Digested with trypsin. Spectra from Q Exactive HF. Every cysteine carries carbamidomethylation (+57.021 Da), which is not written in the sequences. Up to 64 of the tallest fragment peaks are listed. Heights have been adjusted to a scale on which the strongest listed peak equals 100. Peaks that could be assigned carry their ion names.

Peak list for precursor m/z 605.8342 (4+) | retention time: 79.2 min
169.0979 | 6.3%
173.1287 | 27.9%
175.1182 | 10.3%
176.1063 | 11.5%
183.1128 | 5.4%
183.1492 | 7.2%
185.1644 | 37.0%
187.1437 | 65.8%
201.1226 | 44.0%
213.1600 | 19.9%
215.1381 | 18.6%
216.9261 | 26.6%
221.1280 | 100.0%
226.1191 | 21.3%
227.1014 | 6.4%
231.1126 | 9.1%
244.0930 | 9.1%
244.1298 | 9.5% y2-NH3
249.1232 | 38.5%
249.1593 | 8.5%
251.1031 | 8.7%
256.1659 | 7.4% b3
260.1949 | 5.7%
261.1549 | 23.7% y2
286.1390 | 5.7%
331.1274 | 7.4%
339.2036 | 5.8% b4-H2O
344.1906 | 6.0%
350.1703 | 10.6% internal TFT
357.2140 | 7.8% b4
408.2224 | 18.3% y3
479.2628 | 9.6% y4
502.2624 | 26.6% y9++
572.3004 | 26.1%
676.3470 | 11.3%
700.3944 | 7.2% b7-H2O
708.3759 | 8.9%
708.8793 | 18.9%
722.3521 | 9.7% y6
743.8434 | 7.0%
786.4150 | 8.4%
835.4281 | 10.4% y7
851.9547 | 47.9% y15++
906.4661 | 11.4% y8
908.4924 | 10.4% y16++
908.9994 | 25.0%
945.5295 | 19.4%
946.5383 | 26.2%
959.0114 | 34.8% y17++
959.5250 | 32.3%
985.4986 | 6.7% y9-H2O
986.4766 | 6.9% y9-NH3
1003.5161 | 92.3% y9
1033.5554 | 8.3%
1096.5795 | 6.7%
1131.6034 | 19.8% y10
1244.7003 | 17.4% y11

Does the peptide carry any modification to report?
No modifications to list.

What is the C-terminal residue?
Lysine, i.e. K.

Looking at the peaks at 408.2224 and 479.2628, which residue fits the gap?
Spacing 71.0404 -> alanine (A), residue mass 71.0371.

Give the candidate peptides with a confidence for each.
GVVTFTISQDKIKPALDQAFNK
Probability: 99%
Alternative assignments: n/a